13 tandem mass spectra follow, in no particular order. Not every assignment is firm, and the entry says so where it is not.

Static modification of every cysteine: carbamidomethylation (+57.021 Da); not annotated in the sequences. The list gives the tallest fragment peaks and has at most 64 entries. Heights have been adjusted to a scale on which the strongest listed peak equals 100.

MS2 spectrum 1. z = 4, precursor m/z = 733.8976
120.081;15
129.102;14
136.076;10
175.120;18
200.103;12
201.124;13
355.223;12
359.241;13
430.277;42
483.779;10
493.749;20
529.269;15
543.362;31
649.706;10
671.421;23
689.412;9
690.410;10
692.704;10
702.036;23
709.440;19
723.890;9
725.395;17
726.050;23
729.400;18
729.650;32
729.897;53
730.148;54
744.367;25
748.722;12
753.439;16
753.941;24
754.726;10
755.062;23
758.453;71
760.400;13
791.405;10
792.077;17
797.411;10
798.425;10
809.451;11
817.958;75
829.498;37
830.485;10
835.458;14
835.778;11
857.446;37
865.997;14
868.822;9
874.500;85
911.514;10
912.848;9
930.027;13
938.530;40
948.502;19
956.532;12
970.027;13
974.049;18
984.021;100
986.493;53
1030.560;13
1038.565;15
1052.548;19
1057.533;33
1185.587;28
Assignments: 175.120 y1 | 200.103 AQ internal | 359.241 y3 | 430.277 y4 | 483.779 y9(2+) | 493.749 b9(2+) | 529.269 b10(2+) | 543.362 y5 | 649.706 y18(3+) | 671.421 y6 | 689.412 y13(2+) | 702.036 b19(3+) | 729.400 precursor-H2O(4+) | 729.650 precursor-NH3(4+) | 729.897 precursor-NH3(4+) M+1 | 730.148 precursor-NH3(4+) M+2 | 744.367 b7 | 753.439 y14(2+) | 753.941 y14(2+) M+1 | 754.726 b21(3+) | 755.062 b21(3+) M+1 | 758.453 y7 | 797.411 b22(3+) | 809.451 y15-NH3(2+) | 817.958 y15(2+) | 829.498 y8 | 857.446 b8 | 865.997 y16-NH3(2+) | 874.500 y16(2+) | 930.027 y17-NH3(2+) | 938.530 y17(2+) | 948.502 b17(2+) | 974.049 y18(2+) | 984.021 b18(2+) | 986.493 b9 | 1038.565 y19(2+) | 1052.548 b19(2+) | 1057.533 b10 | 1185.587 b11
Top candidate: DSQVRSALEAQLEQLRAAHASQLAALR [99%]
Bond coverage: 17 of 26; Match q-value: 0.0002

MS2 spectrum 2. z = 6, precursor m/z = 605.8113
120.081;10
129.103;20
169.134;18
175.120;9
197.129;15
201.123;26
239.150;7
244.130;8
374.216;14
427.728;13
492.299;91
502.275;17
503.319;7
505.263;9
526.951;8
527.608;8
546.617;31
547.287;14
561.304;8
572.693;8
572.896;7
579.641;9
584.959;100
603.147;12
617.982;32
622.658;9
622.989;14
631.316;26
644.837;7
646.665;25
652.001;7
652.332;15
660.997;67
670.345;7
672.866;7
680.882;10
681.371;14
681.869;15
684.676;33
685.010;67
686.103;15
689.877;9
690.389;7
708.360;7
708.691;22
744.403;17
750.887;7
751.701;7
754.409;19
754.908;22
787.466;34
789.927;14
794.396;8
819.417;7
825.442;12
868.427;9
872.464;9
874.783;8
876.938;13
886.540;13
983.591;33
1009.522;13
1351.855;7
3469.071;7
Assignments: 175.120 y1 | 374.216 y3 | 427.728 b7(2+) | 502.275 y4 | 505.263 y8(2+) | 526.951 y13(3+) | 527.608 b13(3+) | 546.617 b14(3+) | 584.959 b15(3+) | 617.982 b16(3+) | 631.316 y5 | 660.997 b17(3+) | 680.882 y11-H2O(2+) | 681.371 y11-NH3(2+) | 681.869 y11-NH3(2+) M+1 | 684.676 b18(3+) | 685.010 b18(3+) M+1 | 689.877 y11(2+) | 708.360 b19(3+) | 744.403 y6 | 754.409 y12(2+) | 754.908 y12(2+) M+1 | 789.927 y13(2+) | 819.417 b14(2+) | 825.442 y14(2+) | 868.427 b15-NH3(2+) | 872.464 y7 | 876.938 b15(2+) | 1009.522 y8
Top candidate: DTRLRPDQRALEEGDVEAAEQLKHQLEQAQR [99%]
Bond coverage: 16 of 30; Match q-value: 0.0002

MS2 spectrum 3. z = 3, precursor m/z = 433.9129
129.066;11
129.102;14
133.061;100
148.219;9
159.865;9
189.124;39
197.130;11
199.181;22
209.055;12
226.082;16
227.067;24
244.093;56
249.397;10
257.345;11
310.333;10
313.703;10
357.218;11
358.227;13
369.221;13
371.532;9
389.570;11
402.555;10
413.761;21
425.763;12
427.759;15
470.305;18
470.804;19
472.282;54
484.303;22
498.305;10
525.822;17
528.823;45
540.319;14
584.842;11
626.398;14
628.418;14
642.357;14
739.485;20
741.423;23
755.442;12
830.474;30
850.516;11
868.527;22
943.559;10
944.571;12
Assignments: 189.124 y2 | 226.082 b2-H2O | 227.067 b2-NH3 | 244.093 b2 | 358.227 y6(2+) | 472.282 y8(2+) | 498.305 LIDR internal | 528.823 y9(2+) | 830.474 y7 | 943.559 y8
Top candidate: DQLIDRLKEVA [99%]
Bond coverage: 5 of 10; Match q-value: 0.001

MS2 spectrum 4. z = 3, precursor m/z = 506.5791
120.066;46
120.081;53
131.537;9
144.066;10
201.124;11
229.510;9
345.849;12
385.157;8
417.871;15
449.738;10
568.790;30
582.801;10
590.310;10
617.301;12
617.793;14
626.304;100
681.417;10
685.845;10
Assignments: 120.066 y1 | 120.081 F immonium | 568.790 b9(2+) | 582.801 y9(2+) | 617.301 b10-H2O(2+) | 617.793 b10-NH3(2+) | 626.304 b10(2+)
Top candidate: DTHHRVRAYDFT [90%]
Bond coverage: 4 of 11; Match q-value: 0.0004

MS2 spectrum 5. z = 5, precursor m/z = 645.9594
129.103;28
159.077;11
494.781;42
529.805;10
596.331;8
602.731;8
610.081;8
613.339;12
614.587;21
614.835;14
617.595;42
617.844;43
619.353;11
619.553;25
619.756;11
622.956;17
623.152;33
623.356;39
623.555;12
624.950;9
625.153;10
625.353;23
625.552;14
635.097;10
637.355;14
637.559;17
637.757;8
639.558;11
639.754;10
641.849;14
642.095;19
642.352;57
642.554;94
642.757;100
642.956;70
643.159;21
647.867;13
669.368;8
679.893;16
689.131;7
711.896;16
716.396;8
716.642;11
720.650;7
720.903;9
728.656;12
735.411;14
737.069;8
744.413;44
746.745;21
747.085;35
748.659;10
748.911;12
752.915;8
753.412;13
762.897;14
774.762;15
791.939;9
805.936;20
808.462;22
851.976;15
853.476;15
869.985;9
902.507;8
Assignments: 159.077 a2 | 494.781 y8(2+) | 622.956 y26(5+) | 623.152 y26(5+) M+1 | 623.356 y26(5+) M+2 | 623.555 y26(5+) M+3 | 642.352 precursor-H2O(5+) | 642.554 precursor-NH3(5+) | 642.757 precursor-NH3(5+) M+1 | 642.956 precursor-NH3(5+) M+2 | 643.159 precursor-NH3(5+) M+3 | 647.867 b11(2+) | 669.368 b6 | 679.893 y11(2+) | 711.896 b12(2+) | 735.411 y12-H2O(2+) | 744.413 y12(2+) | 746.745 b19(3+) | 747.085 b19(3+) M+1 | 753.412 b13-H2O(2+) | 805.936 b14(2+) | 808.462 y13(2+) | 851.976 y14(2+) | 869.985 b15(2+) | 902.507 y15(2+)
Top candidate: DALRNVLNRELQTSKEKLESRRLEQLS [90%]
Bond coverage: 9 of 26; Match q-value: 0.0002

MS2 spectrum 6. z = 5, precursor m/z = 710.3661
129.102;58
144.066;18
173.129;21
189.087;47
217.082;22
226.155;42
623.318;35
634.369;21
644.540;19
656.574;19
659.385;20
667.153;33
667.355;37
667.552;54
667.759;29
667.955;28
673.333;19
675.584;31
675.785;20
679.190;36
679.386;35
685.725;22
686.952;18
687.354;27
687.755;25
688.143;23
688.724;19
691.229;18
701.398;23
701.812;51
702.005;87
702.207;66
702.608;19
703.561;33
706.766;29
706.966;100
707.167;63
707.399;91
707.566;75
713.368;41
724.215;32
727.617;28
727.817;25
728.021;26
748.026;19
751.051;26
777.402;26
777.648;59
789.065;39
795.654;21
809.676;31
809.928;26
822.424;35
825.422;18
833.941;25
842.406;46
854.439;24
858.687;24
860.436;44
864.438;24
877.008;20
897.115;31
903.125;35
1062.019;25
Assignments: 189.087 a2 | 217.082 b2 | 667.153 y29(5+) | 667.355 y29(5+) M+1 | 667.552 y29(5+) M+2 | 667.759 y29(5+) M+3 | 706.766 precursor-H2O(5+) | 706.966 precursor-NH3(5+) | 707.167 precursor-NH3(5+) M+1 | 713.368 y6 | 751.051 y19(3+) | 789.065 y20(3+) | 825.422 b8-NH3 | 842.406 y7 | 1062.019 y18(2+)
Top candidate: DTPKSITVQNVNKYGNNSRKSQVFESTRHNV [60%]

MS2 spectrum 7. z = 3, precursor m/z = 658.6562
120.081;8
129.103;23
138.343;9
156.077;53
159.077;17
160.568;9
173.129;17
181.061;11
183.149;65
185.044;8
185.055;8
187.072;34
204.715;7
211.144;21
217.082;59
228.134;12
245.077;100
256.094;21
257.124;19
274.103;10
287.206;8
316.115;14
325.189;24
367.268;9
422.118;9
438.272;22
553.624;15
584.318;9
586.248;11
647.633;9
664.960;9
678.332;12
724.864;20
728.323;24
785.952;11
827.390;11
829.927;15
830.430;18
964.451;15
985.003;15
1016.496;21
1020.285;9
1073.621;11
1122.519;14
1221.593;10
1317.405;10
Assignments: 156.077 y1 | 159.077 AS internal | 183.149 PL-CO internal | 211.144 PL internal | 217.082 a2 | 228.134 LN internal | 245.077 b2 | 257.124 y2 | 316.115 b3 | 325.189 PLN internal | 438.272 PLNL internal | 553.624 y16(3+) | 586.248 y5 | 724.864 y14(2+) | 728.323 y7 | 827.390 y8 | 829.927 y16(2+) | 830.430 y16(2+) M+1 | 964.451 y9 | 1122.519 y11 | 1221.593 y12
Top candidate: DEAPLNLVASHVAAAEETH [99%]
Bond coverage: 11 of 18; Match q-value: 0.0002

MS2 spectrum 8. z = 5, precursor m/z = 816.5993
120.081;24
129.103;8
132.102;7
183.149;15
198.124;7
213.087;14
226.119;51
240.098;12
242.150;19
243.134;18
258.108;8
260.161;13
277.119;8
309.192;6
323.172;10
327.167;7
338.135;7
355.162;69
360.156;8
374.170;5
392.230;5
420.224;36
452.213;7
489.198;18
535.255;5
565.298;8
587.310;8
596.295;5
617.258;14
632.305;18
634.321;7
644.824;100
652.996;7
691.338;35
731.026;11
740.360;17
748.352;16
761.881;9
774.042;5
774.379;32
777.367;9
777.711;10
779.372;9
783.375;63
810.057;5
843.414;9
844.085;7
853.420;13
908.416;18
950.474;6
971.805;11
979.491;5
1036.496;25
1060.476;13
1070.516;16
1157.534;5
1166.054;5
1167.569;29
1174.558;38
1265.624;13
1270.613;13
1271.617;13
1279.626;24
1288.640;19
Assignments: 120.081 F immonium | 132.102 y1 | 198.124 PQ-CO internal | 213.087 DP internal | 226.119 PQ internal | 240.098 QE-H2O internal | 242.150 y2-H2O | 243.134 y2-NH3 | 258.108 QE internal | 260.161 y2 | 277.119 FE internal | 323.172 PPQ internal | 355.162 PQE internal | 360.156 PDF internal | 374.170 FEP internal | 420.224 PPPQ internal | 452.213 PQEP internal | 489.198 DFEP internal | 535.255 PPQPD internal | 565.298 PLPQE internal | 587.310 b10(2+) | 596.295 b15(3+) | 617.258 PDFEQ internal | 632.305 PPPQPD internal | 644.824 b11(2+) | 652.996 b17(3+) | 691.338 b18(3+) | 740.360 b19(3+) | 748.352 y6 | 761.881 b13(2+) | 783.375 b20(3+) | 843.414 b14(2+) | 853.420 b22(3+) | 950.474 b16(2+) | 1036.496 b18(2+) | 1070.516 y9 | 1166.054 b20-NH3(2+) | 1167.569 y10 | 1174.558 b20(2+) | 1271.617 b11-NH3 | 1279.626 b22(2+) | 1288.640 b11
Top candidate: DRPLATPRHEDPHYTLGDFEPLPQEPPPQPDFEQL [90%]
Bond coverage: 16 of 34; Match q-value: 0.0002

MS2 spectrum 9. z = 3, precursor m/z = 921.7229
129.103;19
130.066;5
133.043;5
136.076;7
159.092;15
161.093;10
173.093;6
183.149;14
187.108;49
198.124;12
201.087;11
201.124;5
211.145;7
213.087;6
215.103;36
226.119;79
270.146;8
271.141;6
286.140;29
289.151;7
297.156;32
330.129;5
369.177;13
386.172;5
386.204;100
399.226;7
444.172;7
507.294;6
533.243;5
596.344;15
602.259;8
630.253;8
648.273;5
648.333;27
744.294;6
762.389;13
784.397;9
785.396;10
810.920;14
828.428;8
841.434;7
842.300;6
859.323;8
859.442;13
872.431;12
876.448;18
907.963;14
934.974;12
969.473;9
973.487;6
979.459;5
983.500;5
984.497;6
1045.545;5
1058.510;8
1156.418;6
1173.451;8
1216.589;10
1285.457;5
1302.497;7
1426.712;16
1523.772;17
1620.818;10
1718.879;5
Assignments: 159.092 W immonium | 161.093 y2 | 173.093 a2 | 201.087 b2 | 271.141 y3-H2O | 286.140 AVD internal | 289.151 y3 | 297.156 PQA internal | 330.129 b3 | 369.177 y4-NH3 | 386.204 y4 | 444.172 b4 | 507.294 PLPQA internal | 596.344 y6 | 602.259 a5 | 630.253 b5 | 744.294 b6 | 842.300 b7-NH3 | 859.323 b7 | 1156.418 b10-NH3 | 1173.451 b10 | 1285.457 b11-NH3 | 1302.497 b11
Top candidate: AEENWNDENAEAGSMAVDSM(+15.99)PLPQAA [45%]; AEENWNDENAEAGSM(+15.99)AVDSMPLPQAA [45%]

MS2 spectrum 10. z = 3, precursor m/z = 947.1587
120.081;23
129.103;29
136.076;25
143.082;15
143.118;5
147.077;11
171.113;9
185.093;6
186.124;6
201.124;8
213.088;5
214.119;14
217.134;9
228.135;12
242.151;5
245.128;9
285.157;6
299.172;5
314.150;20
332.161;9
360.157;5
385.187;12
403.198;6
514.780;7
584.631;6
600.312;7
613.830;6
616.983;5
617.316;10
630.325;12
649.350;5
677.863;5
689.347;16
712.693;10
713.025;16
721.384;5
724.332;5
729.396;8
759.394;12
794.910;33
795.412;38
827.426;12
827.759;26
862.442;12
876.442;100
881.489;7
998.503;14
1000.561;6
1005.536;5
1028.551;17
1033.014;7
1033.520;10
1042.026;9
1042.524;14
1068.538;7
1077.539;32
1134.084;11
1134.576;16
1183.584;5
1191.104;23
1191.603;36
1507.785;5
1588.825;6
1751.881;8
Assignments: 120.081 F immonium | 136.076 Y immonium | 143.082 AA internal | 143.118 VA-CO internal | 147.077 y2 | 171.113 VA internal | 186.124 NV-CO internal | 214.119 NV internal | 217.134 FP-CO internal | 228.135 LN internal | 242.151 VAA internal | 245.128 FP internal | 285.157 NVA internal | 299.172 ALN internal | 332.161 AYP internal | 403.198 PFSA internal | 514.780 b9(2+) | 600.312 b5 | 613.830 b11(2+) | 630.325 PFSALN internal | 649.350 b12(2+) | 677.863 b13(2+) | 759.394 b14(2+) | 794.910 b15(2+) | 795.412 b15(2+) M+1 | 827.426 y10-NH3 | 876.442 b16(2+) | 881.489 b8 | 998.503 b18(2+) | 1000.561 a9 | 1028.551 b9 | 1033.014 b19-H2O(2+) | 1033.520 b19-H2O(2+) M+1 | 1042.026 b19(2+) | 1042.524 b19(2+) M+1 | 1068.538 b20-H2O(2+) | 1077.539 b20(2+) | 1134.084 b21(2+) | 1134.576 b21(2+) M+1 | 1191.104 b22(2+) | 1191.603 b22(2+) M+1 | 1588.825 b15 | 1751.881 b16
Top candidate: DERAKPLAFPTAGYAYPFSALNVAAAAG [90%]
Bond coverage: 15 of 27; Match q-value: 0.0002

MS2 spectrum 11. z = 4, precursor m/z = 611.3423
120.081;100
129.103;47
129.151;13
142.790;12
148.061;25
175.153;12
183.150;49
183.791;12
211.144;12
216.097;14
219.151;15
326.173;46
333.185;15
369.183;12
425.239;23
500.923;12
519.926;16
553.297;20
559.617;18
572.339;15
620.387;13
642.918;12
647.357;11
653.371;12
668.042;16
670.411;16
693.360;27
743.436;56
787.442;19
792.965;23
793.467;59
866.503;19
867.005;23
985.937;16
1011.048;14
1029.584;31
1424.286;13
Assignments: 120.081 F immonium | 148.061 y1 | 183.150 a2 | 211.144 b2 | 216.097 SQ internal | 326.173 b3 | 425.239 b4 | 553.297 b5 | 693.360 b7-H2O | 743.436 y12(2+) | 787.442 y6 | 792.965 y13(2+) | 866.503 y14(2+) | 867.005 y14(2+) M+1 | 1029.584 y8
Top candidate: PLDVQGTFVSQKINKIRWIAE [99%]
Bond coverage: 10 of 20; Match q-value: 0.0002

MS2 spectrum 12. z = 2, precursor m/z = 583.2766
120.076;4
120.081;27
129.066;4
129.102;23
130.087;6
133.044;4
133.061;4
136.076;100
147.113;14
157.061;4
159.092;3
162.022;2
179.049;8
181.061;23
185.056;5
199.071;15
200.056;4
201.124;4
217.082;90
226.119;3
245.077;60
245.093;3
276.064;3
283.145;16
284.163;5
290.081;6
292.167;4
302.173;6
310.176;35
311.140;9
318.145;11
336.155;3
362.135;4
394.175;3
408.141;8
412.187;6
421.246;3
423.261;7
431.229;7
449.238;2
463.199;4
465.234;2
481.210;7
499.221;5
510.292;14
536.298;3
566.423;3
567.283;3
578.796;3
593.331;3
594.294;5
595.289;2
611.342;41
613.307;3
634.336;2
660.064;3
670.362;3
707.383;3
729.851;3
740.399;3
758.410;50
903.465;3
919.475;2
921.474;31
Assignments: 120.081 F immonium | 129.102 y1-H2O | 130.087 y1-NH3 | 136.076 Y immonium | 147.113 y1 | 201.124 SI internal | 217.082 a2 | 245.077 b2 | 283.145 YF-CO internal | 284.163 TSI-H2O internal | 292.167 y2-H2O | 302.173 TSI internal | 310.176 y2 | 311.140 YF internal | 318.145 FTS-H2O internal | 336.155 FTS internal | 394.175 YFT-H2O internal | 408.141 b3 | 412.187 YFT internal | 423.261 y3 | 449.238 FTSI internal | 465.234 TSIY internal | 499.221 YFTS internal | 510.292 y4 | 593.331 y5-H2O | 611.342 y5 | 740.399 y6-H2O | 758.410 y6 | 903.465 y7-H2O | 921.474 y7
Top candidate: DEYFTSIYK [99%]
Bond coverage: 7 of 8; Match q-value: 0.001

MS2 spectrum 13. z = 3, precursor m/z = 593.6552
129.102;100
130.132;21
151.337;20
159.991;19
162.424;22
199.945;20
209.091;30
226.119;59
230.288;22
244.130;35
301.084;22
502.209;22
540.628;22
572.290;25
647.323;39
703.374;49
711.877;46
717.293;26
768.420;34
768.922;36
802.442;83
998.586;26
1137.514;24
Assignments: 226.119 b2-H2O | 244.130 b2 | 703.374 y6 | 711.877 y12(2+) | 768.420 y13(2+) | 768.922 y13(2+) M+1 | 802.442 y7
Top candidate: DKLLQQNHVESQRIA [90%]
Bond coverage: 4 of 14; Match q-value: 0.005

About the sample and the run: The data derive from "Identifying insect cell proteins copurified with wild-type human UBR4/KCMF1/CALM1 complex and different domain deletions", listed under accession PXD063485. Sample species: Trichoplusia ni. Conditions of this sample: strain: High Five cells; material: purified recombinant human UBR4/KCMF1/CALM1 complex with copurified insect proteins; extract: HisTrap affinity and size-exclusion purification. Enzyme: Asp-N. Mass spectrometer: Orbitrap Exploris 480. Fragmentation method: HCD.